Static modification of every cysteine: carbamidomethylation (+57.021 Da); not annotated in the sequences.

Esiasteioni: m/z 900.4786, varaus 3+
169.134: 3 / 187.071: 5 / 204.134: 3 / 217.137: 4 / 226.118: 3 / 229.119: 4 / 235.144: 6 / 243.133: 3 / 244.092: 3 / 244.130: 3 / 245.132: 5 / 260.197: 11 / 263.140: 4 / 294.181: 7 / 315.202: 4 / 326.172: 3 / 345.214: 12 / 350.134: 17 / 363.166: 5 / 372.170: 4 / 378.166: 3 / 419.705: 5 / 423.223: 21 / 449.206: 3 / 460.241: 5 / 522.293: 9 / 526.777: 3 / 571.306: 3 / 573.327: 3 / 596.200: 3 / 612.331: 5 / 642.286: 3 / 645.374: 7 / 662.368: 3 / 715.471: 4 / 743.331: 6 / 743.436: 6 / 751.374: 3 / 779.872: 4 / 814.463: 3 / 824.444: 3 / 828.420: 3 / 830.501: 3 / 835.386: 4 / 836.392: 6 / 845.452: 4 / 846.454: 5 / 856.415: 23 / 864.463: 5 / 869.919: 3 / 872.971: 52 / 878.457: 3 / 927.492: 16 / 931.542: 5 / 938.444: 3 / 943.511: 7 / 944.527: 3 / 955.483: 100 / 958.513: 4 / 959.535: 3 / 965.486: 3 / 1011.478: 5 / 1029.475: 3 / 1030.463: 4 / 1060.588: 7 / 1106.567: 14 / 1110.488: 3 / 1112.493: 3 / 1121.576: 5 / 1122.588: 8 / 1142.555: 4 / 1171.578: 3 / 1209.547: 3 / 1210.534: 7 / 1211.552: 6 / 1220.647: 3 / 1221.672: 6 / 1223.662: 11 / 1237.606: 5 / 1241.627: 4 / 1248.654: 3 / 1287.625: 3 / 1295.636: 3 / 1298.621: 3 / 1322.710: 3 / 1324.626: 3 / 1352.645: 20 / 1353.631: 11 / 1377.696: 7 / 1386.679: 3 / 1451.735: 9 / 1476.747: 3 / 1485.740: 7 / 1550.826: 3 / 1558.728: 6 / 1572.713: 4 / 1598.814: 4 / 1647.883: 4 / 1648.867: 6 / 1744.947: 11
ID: (+27.99)-RAEQETLVPPVEVYETDKEVVIK, likely, 70%; another sequence or form, unlikely, 30%
Ion assignments:
229.119  int(VE)
235.144  int(VY-CO)
244.130  int(DK)
260.197  y2+
263.140  int(VY)
294.181  int(VPP)
326.172  int(PVE)
363.166  b6-H2O++
372.170  b6++
419.705  b7-H2O++
423.223  int(PPVE)
522.293  y9-NH3++
526.777  b9++
612.331  y10++
642.286  b5+
715.471  y6+
743.331  b6+
824.444  y14++
828.420  a7+
830.501  y7+
856.415  b7+
864.463  y15-NH3++
872.971  y15++
927.492  a8+
931.542  y8+
938.444  b8-NH3+
955.483  b8+
1060.588  y9+
1223.662  y10+
1248.654  b11+
1322.710  y11+
1377.696  b12+
1476.747  b13+
1550.826  y13+
1647.883  y14+
1744.947  y15+

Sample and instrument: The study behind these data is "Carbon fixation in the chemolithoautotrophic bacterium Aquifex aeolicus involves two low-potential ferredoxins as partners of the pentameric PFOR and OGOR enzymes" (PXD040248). Sampled organism(s): Aquifex aeolicus. Experimental condition: strain: VF5; material: cells; medium: SME mineral medium with thiosulfate under H2/CO2; time: late exponential phase; extract: total protein extract (5% SDS), S-Trap digestion. The digestion used trypsin. The peptide ions were fragmented by HCD; the mass spectrometer was Q Exactive.